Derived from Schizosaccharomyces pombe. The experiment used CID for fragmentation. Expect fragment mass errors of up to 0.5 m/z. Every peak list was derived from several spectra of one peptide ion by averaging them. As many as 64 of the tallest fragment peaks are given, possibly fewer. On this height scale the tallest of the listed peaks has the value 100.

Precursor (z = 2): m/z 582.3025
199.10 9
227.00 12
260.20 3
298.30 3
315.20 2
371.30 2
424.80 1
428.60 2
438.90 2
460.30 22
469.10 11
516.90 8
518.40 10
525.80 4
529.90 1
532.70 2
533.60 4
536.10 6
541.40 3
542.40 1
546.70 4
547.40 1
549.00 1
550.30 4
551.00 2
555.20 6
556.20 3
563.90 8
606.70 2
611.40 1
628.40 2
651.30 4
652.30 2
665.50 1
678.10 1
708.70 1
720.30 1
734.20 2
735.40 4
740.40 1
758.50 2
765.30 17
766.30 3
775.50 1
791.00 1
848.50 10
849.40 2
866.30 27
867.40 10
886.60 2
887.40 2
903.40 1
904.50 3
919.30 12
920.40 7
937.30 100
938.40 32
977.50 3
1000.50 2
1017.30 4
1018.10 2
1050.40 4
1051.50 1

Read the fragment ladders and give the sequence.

A neutral mass of 1162.590 Da follows from the precursor at m/z 582.3025 with charge 2+.

Series: y; read from: C-terminus; start: water plus a proton (19.018):
y2 260.20: +241.18 = maybe K/Q + L/I; order not shown
y4 536.10: +275.90 = maybe E + F, or E + M(+15.99), or L/I + Y; order not shown
y5 651.30: +115.20 = D
y6 765.30: +114.00 = N
y7 866.30: +101.00 = T
y8 937.30: +71.00 = A
y9 1050.40: +113.10 = L/I
Delta (MH+ - last y): 113.20 = L/I

b ladder, read from the N-terminal end, beginning with a proton (1.007):
b2 227.00: +225.99 = maybe E + P, or L/I + L/I; order not shown
b3 298.30: +71.30 = A
b(n) 628.40: +330.10 = an unresolved gap
b(n) 904.50: +276.10 = maybe E + F, or E + M(+15.99), or L/I + Y; order not shown
b(n) 1017.30: +112.80 = L/I
The last b ion falls 128.29 short of MH+ minus water, which corresponds to K/Q

That gives LLATND<gap 276.10>L(K/Q); these steps do not settle the rest. Mass does not tell L from I, so L stands for either.

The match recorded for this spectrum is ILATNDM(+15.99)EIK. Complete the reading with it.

- M(+15.99)E: calculated 276.078, observed 276.10
The whole peptide comes to 1162.590 Da, against 1162.590 measured.

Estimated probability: 0.99
Peaks accounted for:
199.10,a2
227.00,b2
260.20,y2
298.30,b3
460.30,y8-H2O^2
469.10,y8^2
525.80,y9^2
536.10,y4
628.40,b6
651.30,y5
652.30,y5+i
765.30,y6
766.30,y6+i
866.30,y7
867.40,y7+i
904.50,b8
919.30,y8-H2O
937.30,y8
938.40,y8+i
1017.30,b9
1050.40,y9
1051.50,y9+i